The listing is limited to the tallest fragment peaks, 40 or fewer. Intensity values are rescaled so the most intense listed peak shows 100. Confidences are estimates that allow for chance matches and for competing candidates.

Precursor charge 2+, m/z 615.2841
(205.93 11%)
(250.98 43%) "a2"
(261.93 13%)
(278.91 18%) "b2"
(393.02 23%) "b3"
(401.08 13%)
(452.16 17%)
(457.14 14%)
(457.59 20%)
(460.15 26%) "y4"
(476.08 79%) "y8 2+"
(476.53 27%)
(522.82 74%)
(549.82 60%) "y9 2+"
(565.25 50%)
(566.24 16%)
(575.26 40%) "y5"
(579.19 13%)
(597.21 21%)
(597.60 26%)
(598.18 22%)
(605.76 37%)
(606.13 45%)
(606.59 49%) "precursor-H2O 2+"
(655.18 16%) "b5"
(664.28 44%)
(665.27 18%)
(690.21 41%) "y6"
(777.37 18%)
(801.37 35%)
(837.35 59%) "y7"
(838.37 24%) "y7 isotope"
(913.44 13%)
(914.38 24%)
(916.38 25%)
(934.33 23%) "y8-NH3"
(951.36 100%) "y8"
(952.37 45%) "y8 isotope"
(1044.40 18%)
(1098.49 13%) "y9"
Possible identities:
  MFNFDDANKK, 99%
Modifications: none
Chemical formula: C54H80N14O17S
Calculated mass: 1228.5547 Da
Mass error: -0.8 ppm
Bond coverage: 6 of 9

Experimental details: The origin of the sample is Rhizobium cf. leguminosarum. Whole-cell lysates in SDS buffer, acetone precipitation, urea/thiourea resuspension, TCEP reduction, chloroacetamide alkylation, overnight trypsin digestion, C18 StageTip cleanup; label-free DDA on LTQ Orbitrap Elite. Sample details: material: whole cell lysate; treatment: sulfoquinovose. Enzymatic digestion was performed using trypsin. Fragmentation: CID; instrument: LTQ Orbitrap Elite. Fragments were measured at unit resolution, so match them within 0.5 m/z.